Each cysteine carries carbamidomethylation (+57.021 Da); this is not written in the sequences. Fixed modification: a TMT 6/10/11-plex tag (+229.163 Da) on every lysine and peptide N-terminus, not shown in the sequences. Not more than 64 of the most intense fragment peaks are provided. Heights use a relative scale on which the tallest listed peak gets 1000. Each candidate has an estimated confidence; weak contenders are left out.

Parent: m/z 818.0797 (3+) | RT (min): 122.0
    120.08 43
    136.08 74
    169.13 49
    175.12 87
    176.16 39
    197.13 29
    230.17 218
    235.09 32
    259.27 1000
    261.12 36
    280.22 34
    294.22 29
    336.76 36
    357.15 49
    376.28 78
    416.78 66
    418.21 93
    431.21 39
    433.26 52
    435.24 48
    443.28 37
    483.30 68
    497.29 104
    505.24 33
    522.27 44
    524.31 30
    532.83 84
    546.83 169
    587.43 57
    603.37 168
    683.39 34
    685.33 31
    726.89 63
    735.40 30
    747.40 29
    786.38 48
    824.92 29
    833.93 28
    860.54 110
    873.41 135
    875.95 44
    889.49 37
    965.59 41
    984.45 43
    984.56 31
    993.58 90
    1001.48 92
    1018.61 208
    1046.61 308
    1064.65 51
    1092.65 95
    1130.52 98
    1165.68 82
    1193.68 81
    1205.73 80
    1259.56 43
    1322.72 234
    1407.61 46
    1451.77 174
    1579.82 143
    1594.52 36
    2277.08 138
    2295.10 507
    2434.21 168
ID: KLCGEFEEQSTYSPYR, uncertain, 50% or KICGEFEEQSTYSPYR, uncertain, 50%
Precursor neutral mass: 2451.217 Da
Ion assignments (first sequence): 175.12: y1+; 435.24: y3+; 522.27: y4+; 685.33: y5+; 786.38: y6+; 873.41: y7+; 1001.48: y8+; 1130.52: y9+; 1259.56: y10+; 587.43: b1+; 294.22: b1++; 860.54: b3+; 1046.61: b5+; 1193.68: b6+; 1322.72: b7+; 1451.77: b8+; 1579.82: b9+; 833.93: b10++; 418.21: y3-NH3+; 505.24: y4-NH3+; 984.45: y8-NH3+; 824.92: b10-H2O++; 1018.61: a5+; 1165.68: a6+; 120.08: imm F; 136.08: imm Y; 230.17: cleaved tag

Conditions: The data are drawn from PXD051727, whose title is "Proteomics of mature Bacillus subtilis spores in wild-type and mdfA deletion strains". The sample material stems from Bacillus subtilis PY79. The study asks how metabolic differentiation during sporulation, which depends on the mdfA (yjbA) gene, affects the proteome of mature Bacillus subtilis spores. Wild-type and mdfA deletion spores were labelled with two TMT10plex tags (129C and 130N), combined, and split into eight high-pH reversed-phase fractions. Sample details: strain: PY79; material: mature spores; extract: high pH reversed-phase peptide fraction; fraction: 3. The protein sample was treated with trypsin for digestion. The mass spectrometer was Orbitrap Fusion.